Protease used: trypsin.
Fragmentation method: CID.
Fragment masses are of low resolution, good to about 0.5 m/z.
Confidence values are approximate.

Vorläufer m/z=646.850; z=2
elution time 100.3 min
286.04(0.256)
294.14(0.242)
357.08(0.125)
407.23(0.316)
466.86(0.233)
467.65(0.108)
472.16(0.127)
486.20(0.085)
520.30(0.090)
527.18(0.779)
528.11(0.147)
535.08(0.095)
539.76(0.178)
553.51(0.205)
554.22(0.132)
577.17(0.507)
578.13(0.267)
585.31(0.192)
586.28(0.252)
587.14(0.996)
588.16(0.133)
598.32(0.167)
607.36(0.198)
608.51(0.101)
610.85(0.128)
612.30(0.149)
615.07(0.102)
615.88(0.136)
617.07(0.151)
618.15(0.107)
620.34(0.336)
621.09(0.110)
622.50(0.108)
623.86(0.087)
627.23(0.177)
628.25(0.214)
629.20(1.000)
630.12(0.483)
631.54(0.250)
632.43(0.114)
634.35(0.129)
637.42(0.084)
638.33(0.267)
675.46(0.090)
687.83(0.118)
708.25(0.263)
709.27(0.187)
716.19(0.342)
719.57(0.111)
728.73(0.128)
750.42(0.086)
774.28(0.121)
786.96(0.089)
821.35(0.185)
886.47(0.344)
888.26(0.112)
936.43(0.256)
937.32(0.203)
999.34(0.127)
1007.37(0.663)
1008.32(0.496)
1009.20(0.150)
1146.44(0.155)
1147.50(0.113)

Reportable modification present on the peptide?
Modifications to report: none.

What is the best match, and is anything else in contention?
DAVADIMGLLFK
ID confidence: 99%

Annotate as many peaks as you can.
- 286.04: b3+
- 294.14: y2+
- 357.08: b4+
- 407.23: y3+
- 472.16: b5+
- 520.30: y4+
- 577.17: y5+
- 585.31: b6+
- 708.25: y6+
- 716.19: b7+
- 821.35: y7+
- 886.47: b9+
- 936.43: y8+
- 999.34: b10+
- 1007.37: y9+
- 1008.32: y9+ isotope
- 1146.44: b11+
- 1147.50: b11+ isotope

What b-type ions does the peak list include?
b3, b4, b5, b6, b7, b9, b10 and b11.

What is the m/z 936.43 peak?
Ion y8+ is the peak at m/z 936.43: the last 8 residues (DIMGLLFK), charge 1+.

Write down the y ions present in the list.
y2, y3, y4, y5, y6, y7, y8 and y9.